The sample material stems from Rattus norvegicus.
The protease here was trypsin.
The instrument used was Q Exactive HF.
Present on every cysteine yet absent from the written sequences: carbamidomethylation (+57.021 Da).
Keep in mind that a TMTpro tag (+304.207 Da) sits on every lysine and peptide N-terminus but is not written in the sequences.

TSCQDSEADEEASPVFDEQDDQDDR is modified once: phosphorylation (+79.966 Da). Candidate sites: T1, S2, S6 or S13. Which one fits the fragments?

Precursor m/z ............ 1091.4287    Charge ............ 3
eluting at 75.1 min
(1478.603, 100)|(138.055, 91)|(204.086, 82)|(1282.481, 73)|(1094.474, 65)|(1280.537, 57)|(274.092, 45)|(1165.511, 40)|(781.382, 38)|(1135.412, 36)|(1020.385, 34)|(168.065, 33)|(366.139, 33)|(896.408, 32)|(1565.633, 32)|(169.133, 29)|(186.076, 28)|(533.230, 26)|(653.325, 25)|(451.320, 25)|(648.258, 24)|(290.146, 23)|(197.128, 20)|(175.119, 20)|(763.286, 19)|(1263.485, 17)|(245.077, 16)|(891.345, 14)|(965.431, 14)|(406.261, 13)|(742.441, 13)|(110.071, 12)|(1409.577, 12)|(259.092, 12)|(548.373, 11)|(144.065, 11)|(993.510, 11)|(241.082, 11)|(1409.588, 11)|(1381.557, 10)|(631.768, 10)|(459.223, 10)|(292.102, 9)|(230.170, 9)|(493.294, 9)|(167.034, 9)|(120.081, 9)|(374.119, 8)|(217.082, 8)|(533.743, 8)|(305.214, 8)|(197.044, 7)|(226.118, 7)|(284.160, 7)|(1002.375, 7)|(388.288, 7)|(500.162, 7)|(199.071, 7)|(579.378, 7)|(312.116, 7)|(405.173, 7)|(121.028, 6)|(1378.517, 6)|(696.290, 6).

When tested against b3 at 653.325, b4 at 781.382 and b5 at 896.408, the placement at S6 holds and the placement at S2 does not. On the basis of b3 at 653.325, b4 at 781.382 and b5 at 896.408, the site that fits is S6, not T1. Ion evidence (b8 at 1263.485, b9 at 1378.517 and y13 at 1565.633) fits S6, not S13. The peptide is TSCQDS[Phospho]EADEEASPVFDEQDDQDDR; the site is S6.

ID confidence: near certain, 99%
Fragment matches: 120.08 [F immonium], 169.13 [int. PV-CO], 175.12 [y1], 197.13 [int. PV], 217.08 [int. DE-CO], 241.08 [int. EE-H2O], 245.08 [int. DE], 259.09 [int. EE], 284.16 [int. SPV], 290.15 [y2], 305.21 [intact tag], 374.12 [int. DEE], 405.17 [y3], 406.26 [b1], 459.22 [int. PVFD], 493.29 [b2], 533.23 [y4], 648.26 [y5], 653.33 [b3], 763.29 [y6], 781.38 [b4], 891.35 [y7], 896.41 [b5], 965.43 [b6-H3PO4], 1002.38 [y8-H2O], 1020.39 [y8], 1094.47 [b7-H3PO4], 1135.41 [y9], 1165.51 [b8-H3PO4], 1263.49 [b8], 1280.54 [b9-H3PO4], 1282.48 [y10], 1378.52 [b9], 1381.56 [y11], 1409.58 [b10-H3PO4], 1478.60 [y12], 1565.63 [y13]